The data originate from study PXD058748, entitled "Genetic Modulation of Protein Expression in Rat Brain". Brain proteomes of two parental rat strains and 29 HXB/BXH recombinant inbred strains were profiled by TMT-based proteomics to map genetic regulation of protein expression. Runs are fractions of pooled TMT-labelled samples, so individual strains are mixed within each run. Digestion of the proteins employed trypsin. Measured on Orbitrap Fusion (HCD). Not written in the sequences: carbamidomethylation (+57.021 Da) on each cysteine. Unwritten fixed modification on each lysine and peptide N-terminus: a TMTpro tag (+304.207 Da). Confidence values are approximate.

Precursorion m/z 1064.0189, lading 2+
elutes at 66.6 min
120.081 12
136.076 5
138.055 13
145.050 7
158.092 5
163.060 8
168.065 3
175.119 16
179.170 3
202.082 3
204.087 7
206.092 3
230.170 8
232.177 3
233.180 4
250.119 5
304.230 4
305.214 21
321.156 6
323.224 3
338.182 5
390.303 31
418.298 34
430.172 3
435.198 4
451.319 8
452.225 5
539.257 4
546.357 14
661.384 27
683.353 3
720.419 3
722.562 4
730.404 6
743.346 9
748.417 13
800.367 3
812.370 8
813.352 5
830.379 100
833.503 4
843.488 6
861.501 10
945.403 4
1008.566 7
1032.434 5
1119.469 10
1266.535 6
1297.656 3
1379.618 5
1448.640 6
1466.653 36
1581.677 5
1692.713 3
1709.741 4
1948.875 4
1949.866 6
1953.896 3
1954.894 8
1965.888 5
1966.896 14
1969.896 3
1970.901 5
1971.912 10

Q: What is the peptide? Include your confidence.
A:
1) LQDSLFSSDSGFSNYR [99%]

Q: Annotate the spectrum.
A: 175.119 y1 | 338.182 y2 | 452.225 y3 | 539.257 y4 | 743.346 y6 | 830.379 y7 | 945.403 y8 | 1032.434 y9 | 1119.469 y10 | 1266.535 y11 | 1379.618 y12 | 1466.653 y13 | 1581.677 y14 | 1709.741 y15 | 418.298 b1 | 546.357 b2 | 661.384 b3 | 748.417 b4 | 861.501 b5 | 1008.566 b6 | 1297.656 b9 | 158.092 y1-NH3 | 321.156 y2-NH3 | 435.198 y3-NH3 | 812.370 y7-H2O | 813.352 y7-NH3 | 1448.640 y13-H2O | 1692.713 y15-NH3 | 730.404 b4-H2O | 843.488 b5-H2O | 390.303 a1 | 720.419 a4 | 833.503 a5 | 202.082 int(SN) | 120.081 immonium F | 136.076 immonium Y | 305.214 whole tag

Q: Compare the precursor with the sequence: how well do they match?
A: The theoretical m/z is 1064.0193, which gives an error of -0.4 ppm.

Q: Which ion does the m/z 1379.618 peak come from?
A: The peak at m/z 1379.618 is assigned to y12, which represents the last 12 residues (LFSSDSGFSNYR), charge 1+.

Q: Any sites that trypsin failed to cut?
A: No.